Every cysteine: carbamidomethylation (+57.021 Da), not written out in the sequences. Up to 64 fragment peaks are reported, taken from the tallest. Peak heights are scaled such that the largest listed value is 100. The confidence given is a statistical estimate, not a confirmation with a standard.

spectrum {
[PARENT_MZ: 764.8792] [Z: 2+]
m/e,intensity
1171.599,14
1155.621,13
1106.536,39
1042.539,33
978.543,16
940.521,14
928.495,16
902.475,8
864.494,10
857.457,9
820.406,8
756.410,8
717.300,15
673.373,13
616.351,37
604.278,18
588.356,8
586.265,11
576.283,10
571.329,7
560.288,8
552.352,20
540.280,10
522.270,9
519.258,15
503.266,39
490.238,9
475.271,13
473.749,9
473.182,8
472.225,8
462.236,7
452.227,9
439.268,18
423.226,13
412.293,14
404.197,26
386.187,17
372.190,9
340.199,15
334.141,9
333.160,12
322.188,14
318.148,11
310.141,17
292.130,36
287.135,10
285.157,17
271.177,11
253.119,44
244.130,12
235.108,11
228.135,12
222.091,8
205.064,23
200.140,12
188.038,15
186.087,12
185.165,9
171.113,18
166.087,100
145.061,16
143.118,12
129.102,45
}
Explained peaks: 166.087 (y1 +F) | 253.119 (y2 +S) | 310.141 (y3 +G) | 423.226 (y4 +I) | 205.064 (b2 +GM(ox)) | 333.160 (b3 +K) | 404.197 (b4 +A) | 503.266 (b5 +V) | 616.351 (b6 +L) | 673.373 (b7 +G) | 820.406 (b8 +M(ox)) | 1106.536 (b12) | 235.108 (y2-H2O) | 292.130 (y3-H2O) | 462.236 (y5-H2O) | 519.258 (y6-H2O) | 340.199 (b4-CH4SO) | 386.187 (b4-H2O) | 439.268 (b5-CH4SO) | 552.352 (b6-CH4SO) | 756.410 (b8-CH4SO) | 857.457 (b9-CH4SO) | 452.227 (b9-H2O²⁺) | 928.495 (b10-CH4SO) | 1042.539 (b12-CH4SO) | 1155.621 (b13-CH4SO) | 475.271 (a5) | 588.356 (a6) | 143.118 (internal AV-CO) | 145.061 (internal GS) | 171.113 (internal AV) | 186.087 (internal AGG) | 200.140 (internal KA) | 228.135 (internal GGI) | 285.157 (internal GGIG) | 287.135 (internal TAGG) | 318.148 (internal LGM(ox)) | 412.293 (internal KAVL)
Sequence: GM(ox)KAVLGM(ox)TAGGIGSF
Conf.: 99%
Elemental formula: C65H109N17O21S2
Calculated monoisotopic mass: 1527.7425 Da
Error: +0.9 ppm
Matched intensity: 70%
Cleavages seen: 11 of 15
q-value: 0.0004
From protein: Mitochondrial 2-oxoglutarate/malate carrier protein (misc-1, P90992)
Location: 106-121
Precursor neutral mass: 1527.744 Da

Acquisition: The sample under study is from Caenorhabditis elegans. Recorded for this sample: strain: syp-4::ha(ie29); gfp::cosa-1(meIs8); genotype: HA-tagged SYP-4, GFP-tagged COSA-1; material: meiotic nuclei from germline; time: young adult (48 hours after L1); medium: peptone-enriched nematode growth medium with E. coli OP50; treatment: bait: anti-HA antibody (SYP-4::HA); extract: anti-HA immunoprecipitation, in-gel digestion. Digestion protease: chymotrypsin.